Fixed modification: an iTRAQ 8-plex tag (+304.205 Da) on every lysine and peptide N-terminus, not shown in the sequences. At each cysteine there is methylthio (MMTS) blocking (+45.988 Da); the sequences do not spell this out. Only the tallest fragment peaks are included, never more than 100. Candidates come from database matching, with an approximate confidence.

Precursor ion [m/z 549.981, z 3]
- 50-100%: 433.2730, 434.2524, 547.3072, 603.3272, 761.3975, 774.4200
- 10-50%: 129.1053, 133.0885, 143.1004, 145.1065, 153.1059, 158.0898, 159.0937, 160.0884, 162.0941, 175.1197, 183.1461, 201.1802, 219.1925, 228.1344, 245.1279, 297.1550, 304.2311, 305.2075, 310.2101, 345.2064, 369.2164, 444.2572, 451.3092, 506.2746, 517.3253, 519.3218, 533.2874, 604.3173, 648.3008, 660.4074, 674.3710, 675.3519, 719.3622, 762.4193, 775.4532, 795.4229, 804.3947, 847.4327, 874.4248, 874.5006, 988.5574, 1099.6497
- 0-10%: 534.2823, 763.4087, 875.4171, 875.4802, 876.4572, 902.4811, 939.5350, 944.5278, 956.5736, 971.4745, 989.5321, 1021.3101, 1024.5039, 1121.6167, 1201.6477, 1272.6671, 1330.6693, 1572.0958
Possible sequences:
  QNINLSAPIMSR (prob. 90%)
Mods: only the fixed ones | Elemental formula: C63[13C]7H122N21[15N]O21S | Calculated mass: 1646.9081 Da | Backbone bonds with an ion: 8 of 11 | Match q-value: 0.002 | Protein: DNA replication licensing factor MCM6 (MCM6, Q14566) | Protein positions: 518-529 | Taxon: Homo sapiens | Order not fixed by the main ion series: N4-L5, I9-S11
Peaks accounted for: y1-NH3 = 158.0898; y1 = 175.1197; y2-NH3 = 245.1279; internal LSAP = 369.2164; b1 = 433.2730; y4 = 506.2746; a2 = 519.3218; b2 = 547.3072; y5 = 603.3272; b3 = 660.4074; y6 = 674.3710; y7 = 761.3975

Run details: The analysed material came from Homo sapiens. Recorded for this sample: strain: Calu-3; material: cells. Proteolysis: trypsin. Instrument: TripleTOF 5600.